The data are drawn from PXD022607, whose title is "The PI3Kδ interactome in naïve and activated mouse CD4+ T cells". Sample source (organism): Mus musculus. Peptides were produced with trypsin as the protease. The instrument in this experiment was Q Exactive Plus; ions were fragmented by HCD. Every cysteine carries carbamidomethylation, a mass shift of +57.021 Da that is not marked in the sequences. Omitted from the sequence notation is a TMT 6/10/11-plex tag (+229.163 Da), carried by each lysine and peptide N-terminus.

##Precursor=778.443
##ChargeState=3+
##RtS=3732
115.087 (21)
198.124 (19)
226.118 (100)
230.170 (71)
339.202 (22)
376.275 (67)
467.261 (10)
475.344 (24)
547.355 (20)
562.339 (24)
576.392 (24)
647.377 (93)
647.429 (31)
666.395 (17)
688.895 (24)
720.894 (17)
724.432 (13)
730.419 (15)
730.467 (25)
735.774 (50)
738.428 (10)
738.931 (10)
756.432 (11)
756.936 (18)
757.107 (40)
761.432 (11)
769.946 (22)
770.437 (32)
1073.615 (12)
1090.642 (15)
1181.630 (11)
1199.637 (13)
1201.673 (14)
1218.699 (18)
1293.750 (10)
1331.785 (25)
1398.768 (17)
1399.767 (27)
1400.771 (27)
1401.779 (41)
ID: LNRLPAAGVGDM[Oxidation]VM[Oxidation]ATVK (0.90)
Formula: C95[13C]8H179N25[15N]2O29S2
Explained intensity: 37%
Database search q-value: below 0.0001
Protein's organism: Mus musculus
Observed mass: 2332.307 Da
Order not fixed by the main ion series: L1-D11, V13-M14
Ion assignments: {"b11++": 647.377, "tag ion": 230.170, "y1": 376.275, "precursor-CH4SO+++": 757.107, "y4": 647.429, "y5-CH4SO": 730.467, "y2": 475.344, "y3": 576.392, "b12++": 720.894, "b11": 1293.750}